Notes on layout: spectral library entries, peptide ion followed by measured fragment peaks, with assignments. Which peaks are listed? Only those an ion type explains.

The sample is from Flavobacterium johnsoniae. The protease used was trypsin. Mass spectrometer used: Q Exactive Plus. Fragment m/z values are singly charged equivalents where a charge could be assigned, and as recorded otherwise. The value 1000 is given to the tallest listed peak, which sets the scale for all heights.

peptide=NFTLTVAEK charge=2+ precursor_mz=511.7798
72.081|414 "imm. V"
74.061|140 "imm. T"
84.045|125 "imm. E-H2O"
84.081|265 "imm. K-NH3"
86.097|793 "imm. L/I"
87.056|176 "a1"
102.055|171 "imm. E"
120.081|840 "imm. F"
129.102|445 "y1-H2O"
130.086|212 "y1-NH3"
147.113|398 "y1"
173.128|112 "TV-CO internal"
183.112|65 "TV-H2O internal"
187.144|153 "TL-CO internal"
197.127|116 "TL-H2O internal"
201.123|55 "TV internal"
215.139|162 "TL internal"
234.123|928 "a2"
245.090|73 "b2-NH3"
262.118|185 "b2"
272.160|54 "TVA internal"
276.153|91 "y2"
347.191|277 "y3"
446.261|135 "y4"
547.306|221 "y5"
660.396|348 "y6"
761.437|1000 "y7"
How sure: 0.99

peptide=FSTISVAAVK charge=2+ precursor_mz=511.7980
72.081|818 "imm. V"
74.061|127 "imm. T"
84.081|347 "imm. K-NH3"
86.097|660 "imm. L/I"
120.081|1000 "imm. F"
129.102|284 "y1-H2O"
130.086|120 "y1-NH3"
143.117|78 "VA-CO internal"
147.112|199 "y1"
159.112|63 "SV-CO internal"
171.112|31 "VA internal"
173.128|68 "IS-CO internal"
187.108|86 "SV internal"
187.144|120 "TI-CO internal"
197.128|84 "TI-H2O internal"
201.122|101 "IS internal"
207.112|237 "a2"
215.139|179 "TI internal"
217.097|77 "b2-H2O"
235.106|103 "b2"
246.180|55 "y2"
258.146|32 "SVA internal"
317.218|34 "y3"
318.142|106 "b3-H2O"
388.255|94 "y4"
487.320|62 "y5"
574.354|331 "y6"
687.437|122 "y7"
770.472|125 "y8-H2O"
788.487|208 "y8"
How sure: 0.99

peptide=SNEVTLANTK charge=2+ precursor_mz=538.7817
84.045|22 "imm. E-H2O"
84.081|36 "imm. K-NH3"
86.097|968 "imm. L/I"
87.055|25 "imm. N"
102.055|96 "imm. E"
129.102|45 "y1-H2O"
130.086|23 "y1-NH3"
147.112|54 "y1"
158.091|13 "AN-CO internal"
173.128|104 "VT-CO internal"
174.087|84 "a2"
183.112|86 "VT-H2O internal"
184.071|29 "b2-H2O"
185.055|248 "b2-NH3"
186.087|12 "AN internal"
187.143|35 "TL-CO internal"
197.128|23 "TL-H2O internal"
201.123|141 "VT internal"
202.082|704 "b2"
215.138|503 "TL internal"
216.097|54 "NT internal"
226.081|27 "NE-H2O internal"
229.117|20 "EV internal"
230.150|22 "y2-H2O"
244.093|76 "NE internal"
248.160|105 "y2"
314.097|264 "b3-NH3"
331.123|492 "b3"
345.174|61 "y3-NH3"
362.202|208 "y3"
400.218|31 "TLAN internal"
413.166|43 "b4-NH3"
415.225|20 "y4-H2O"
416.212|29 "y4-NH3"
430.195|19 "b4"
433.239|356 "y4"
529.294|15 "y5-NH3"
546.323|263 "y5"
629.354|115 "y6-H2O"
647.370|1000 "y6"
728.428|25 "y7-H2O"
729.409|15 "y7-NH3"
746.438|470 "y7"
857.462|53 "y8-H2O"
875.479|260 "y8"
How sure: 0.99